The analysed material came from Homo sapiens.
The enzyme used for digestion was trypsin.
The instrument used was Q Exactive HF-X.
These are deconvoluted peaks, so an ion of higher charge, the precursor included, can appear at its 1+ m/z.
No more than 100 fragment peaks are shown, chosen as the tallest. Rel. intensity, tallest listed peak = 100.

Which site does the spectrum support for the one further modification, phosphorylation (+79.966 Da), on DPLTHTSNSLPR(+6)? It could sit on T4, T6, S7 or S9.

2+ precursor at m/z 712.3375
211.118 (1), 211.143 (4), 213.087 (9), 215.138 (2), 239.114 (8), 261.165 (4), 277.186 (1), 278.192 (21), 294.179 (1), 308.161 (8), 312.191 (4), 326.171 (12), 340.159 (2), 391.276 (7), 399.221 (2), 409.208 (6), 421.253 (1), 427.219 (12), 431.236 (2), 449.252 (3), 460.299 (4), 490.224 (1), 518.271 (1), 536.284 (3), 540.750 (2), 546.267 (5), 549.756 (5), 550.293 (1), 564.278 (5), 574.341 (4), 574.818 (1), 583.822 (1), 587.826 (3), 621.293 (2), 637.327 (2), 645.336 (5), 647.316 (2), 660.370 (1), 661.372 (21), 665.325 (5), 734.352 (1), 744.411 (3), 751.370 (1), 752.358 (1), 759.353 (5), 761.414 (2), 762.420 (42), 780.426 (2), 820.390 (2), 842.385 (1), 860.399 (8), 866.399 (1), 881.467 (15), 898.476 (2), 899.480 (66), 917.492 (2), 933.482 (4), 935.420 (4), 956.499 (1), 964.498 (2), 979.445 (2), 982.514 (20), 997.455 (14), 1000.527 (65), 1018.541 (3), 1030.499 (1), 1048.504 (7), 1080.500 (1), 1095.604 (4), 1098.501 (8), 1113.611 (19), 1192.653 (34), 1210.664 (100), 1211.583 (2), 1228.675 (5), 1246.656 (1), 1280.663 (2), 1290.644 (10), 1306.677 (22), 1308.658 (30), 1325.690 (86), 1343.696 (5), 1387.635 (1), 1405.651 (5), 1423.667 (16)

Result: site S9, DPLTHTSNS(ph)LPR(+6). S9 accounts for b7 at 752.358 and b8 at 866.399, which S7 cannot do. A fit to b6 at 665.325, y6 at 759.353 and b8 at 866.399 is obtained with S9 and not with T6. Supporting ion data: b4 at 427.219, y7 at 860.399 and y8 at 997.455. Fit: S9, not T4.

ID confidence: almost certain, 99%
Marked peaks: 211.118 [internal TH-CO]; 211.143 [internal PL]; 213.087 [b2]; 215.138 [internal LT]; 239.114 [internal TH]; 261.165 [y2-NH3]; 278.192 [y2]; 294.179 [internal PLT-H2O]; 308.161 [b3-H2O]; 312.191 [internal PLT]; 326.171 [b3]; 340.159 [internal THT]; 391.276 [y3]; 399.221 [a4]; 409.208 [b4-H2O]; 427.219 [b4]; 449.252 [internal PLTH]; 460.299 [y4-H3PO4]; 490.224 [y8-H2O++]; 536.284 [a5]; 540.750 [y9-H2O++]; 546.267 [b5-H2O]; 549.756 [y9++]; 550.293 [internal PLTHT]; 564.278 [b5]; 574.341 [y5-H3PO4]; 637.327 [a6]; 647.316 [b6-H2O]; 661.372 [y6-H3PO4]; 665.325 [b6]; 734.352 [b7-H2O]; 752.358 [b7]; 759.353 [y6]; 762.420 [y7-H3PO4]; 842.385 [y7-H2O]; 860.399 [y7]; 866.399 [b8]; 899.480 [y8-H3PO4]; 935.420 [b9-H3PO4]; 979.445 [y8-H2O]; 997.455 [y8]; 1000.527 [y9-H3PO4]; 1048.504 [b10-H3PO4]; 1080.500 [y9-H2O]; 1098.501 [y9]; 1113.611 [y10-H3PO4]; 1210.664 [y11-H3PO4]; 1211.583 [y10]; 1423.667 [prec]